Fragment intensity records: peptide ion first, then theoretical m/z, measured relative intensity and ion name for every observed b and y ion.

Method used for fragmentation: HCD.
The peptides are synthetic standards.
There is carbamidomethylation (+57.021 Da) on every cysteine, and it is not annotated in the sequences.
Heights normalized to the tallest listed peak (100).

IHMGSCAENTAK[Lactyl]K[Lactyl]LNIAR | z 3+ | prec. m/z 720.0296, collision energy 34
175.1190 25 (y1), 246.1561 25 (y2), 251.1503 37 (b2), 359.2401 15 (y3),
382.1907 12 (b3), 393.7452 4 (y6^2+), 439.2122 2 (b4), 473.2831 58 (y4),
493.8033 12 (y7^2+), 526.2442 5 (b5), 586.3671 83 (y5), 686.8029 3 (b12^2+),
786.4832 99 (y6), 986.5993 100 (y7), 1057.6365 51 (y8), 1158.6841 13 (y9),
1272.7271 5 (y10)

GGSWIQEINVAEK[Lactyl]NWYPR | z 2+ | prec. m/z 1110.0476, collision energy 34
175.1190 23 (y1), 202.0822 6 (b3), 272.1717 60 (y2), 388.1616 19 (b4),
435.2350 37 (y3), 501.2456 14 (b5), 621.3143 16 (y4), 629.3042 3 (b6),
735.3573 26 (y5), 758.3468 8 (b7), 871.4308 3 (b8), 935.4734 37 (y6),
1064.5160 33 (y7), 1135.5531 81 (y8), 1234.6215 27 (y9), 1348.6644 100 (y10),
1461.7485 47 (y11), 1590.7911 39 (y12), 1718.8496 40 (y13), 1831.9337 9 (y14)

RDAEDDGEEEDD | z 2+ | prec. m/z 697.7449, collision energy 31
134.0448 27 (y1), 249.0717 60 (y2), 272.1353 6 (b2), 343.1725 3 (b3),
378.1143 7 (y3), 444.6701 2 (b8^2+), 472.2150 15 (b4), 507.1569 7 (y4),
587.2420 15 (b5), 636.1995 2 (y5), 702.2689 50 (b6), 759.2904 29 (b7),
888.3330 100 (b8), 1017.3755 55 (b9), 1146.4182 43 (b10)

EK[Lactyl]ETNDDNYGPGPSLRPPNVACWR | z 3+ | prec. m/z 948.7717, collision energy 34
175.1190 35 (y1), 330.1660 46 (b2), 361.1983 5 (y2), 459.2086 18 (b3),
634.8376 4 (y10^2+), 755.3908 26 (y13^2+), 832.4279 100 (y15^2+), 1020.4689 5 (b18^2+),
1077.4904 7 (b19^2+)

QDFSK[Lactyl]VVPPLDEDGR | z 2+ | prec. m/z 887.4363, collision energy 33
175.1190 2 (y1), 232.1404 13 (y2), 244.0928 7 (b2), 347.1674 3 (y3),
391.1612 7 (b3), 401.1905 1 (y7^2+), 449.7169 2 (y8^2+), 476.2100 9 (y4),
478.1932 3 (b4), 591.2369 2 (y5), 678.3093 4 (b5), 704.3210 1 (y6),
714.3563 1 (b12^2+), 777.3777 3 (b6), 801.3737 7 (y7), 876.4462 1 (b7),
898.4265 100 (y8), 997.4949 30 (y9), 1096.5634 21 (y10), 1296.6794 5 (y11),
1383.7114 7 (y12), 1530.7799 2 (y13), 1645.8068 1 (y14)